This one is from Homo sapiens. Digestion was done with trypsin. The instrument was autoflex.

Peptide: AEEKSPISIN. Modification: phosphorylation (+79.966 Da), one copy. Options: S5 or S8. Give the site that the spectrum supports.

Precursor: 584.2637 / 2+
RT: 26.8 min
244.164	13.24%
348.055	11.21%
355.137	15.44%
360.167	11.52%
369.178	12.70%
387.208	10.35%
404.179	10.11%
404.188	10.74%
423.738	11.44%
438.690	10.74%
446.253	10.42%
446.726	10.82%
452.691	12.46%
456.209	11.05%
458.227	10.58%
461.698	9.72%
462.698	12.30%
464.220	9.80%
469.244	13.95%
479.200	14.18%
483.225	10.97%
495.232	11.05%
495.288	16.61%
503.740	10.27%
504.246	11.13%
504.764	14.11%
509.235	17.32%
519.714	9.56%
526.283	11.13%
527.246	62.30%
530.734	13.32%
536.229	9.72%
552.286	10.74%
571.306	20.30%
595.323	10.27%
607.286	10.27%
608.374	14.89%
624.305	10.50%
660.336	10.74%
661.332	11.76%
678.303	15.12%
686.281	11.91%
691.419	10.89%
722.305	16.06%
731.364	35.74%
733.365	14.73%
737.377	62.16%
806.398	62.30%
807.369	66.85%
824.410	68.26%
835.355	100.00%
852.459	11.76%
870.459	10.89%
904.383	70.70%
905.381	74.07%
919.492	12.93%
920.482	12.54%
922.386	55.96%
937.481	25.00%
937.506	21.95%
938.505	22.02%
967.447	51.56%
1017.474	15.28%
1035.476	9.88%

The site of modification is S5; the peptide is AEEKS[+79.9663]PISIN. The signal assigned to y4 at 446.253 and b7 at 835.355 is compatible with S5 and not with S8.

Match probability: 99%
Peaks accounted for: 446.253 -> y4, 967.447 -> y8, 458.227 -> b4, 835.355 -> b7, 922.386 -> b8, 461.698 -> b8 2+, 1035.476 -> b9, 526.283 -> y5-NH3, 527.246 -> b5-H3PO4, 624.305 -> b6-H3PO4, 737.377 -> b7-H3PO4, 824.410 -> b8-H3PO4, 904.383 -> b8-H2O, 452.691 -> b8-H2O 2+, 937.506 -> b9-H3PO4, 1017.474 -> b9-H2O, 469.244 -> b9-H3PO4 2+, 509.235 -> b9-H2O 2+, 905.381 -> b8-H2O M+1, 938.505 -> b9-H3PO4 M+1